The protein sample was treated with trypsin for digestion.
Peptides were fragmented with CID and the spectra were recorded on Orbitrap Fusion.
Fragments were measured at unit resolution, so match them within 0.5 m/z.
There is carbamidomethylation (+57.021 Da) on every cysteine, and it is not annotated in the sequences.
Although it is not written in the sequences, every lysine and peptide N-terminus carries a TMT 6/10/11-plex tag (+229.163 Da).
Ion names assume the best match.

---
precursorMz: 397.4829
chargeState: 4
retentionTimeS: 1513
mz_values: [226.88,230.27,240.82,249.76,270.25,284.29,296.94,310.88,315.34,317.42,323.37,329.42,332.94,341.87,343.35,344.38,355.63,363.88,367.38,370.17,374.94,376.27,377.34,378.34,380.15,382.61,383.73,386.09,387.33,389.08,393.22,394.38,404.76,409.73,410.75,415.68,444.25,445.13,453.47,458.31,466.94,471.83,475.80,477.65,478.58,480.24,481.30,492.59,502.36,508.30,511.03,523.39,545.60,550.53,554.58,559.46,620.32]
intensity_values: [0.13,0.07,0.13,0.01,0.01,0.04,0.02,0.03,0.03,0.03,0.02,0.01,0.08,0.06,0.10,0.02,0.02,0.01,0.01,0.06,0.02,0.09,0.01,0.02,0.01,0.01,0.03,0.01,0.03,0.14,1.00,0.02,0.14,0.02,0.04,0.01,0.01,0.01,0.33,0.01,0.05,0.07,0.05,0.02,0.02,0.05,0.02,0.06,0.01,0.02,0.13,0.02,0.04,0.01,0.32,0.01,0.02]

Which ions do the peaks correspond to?
y1 (376.27) | y3 (620.32) | y4++ (389.08) | y5++ (453.47) | y6++ (511.03) | y7++ (554.58) | b1 (343.35) | b2 (480.24) | b2++ (240.82) | b4++ (341.87) | b8+++ (404.76) | b4-H2O++ (332.94) | a1 (315.34) | parent-H2O++++ (393.22) | y1 13C (377.34) | b2 13C (481.30)

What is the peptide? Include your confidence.
IHSDERPFK [near certain]

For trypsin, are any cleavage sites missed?
No missed sites.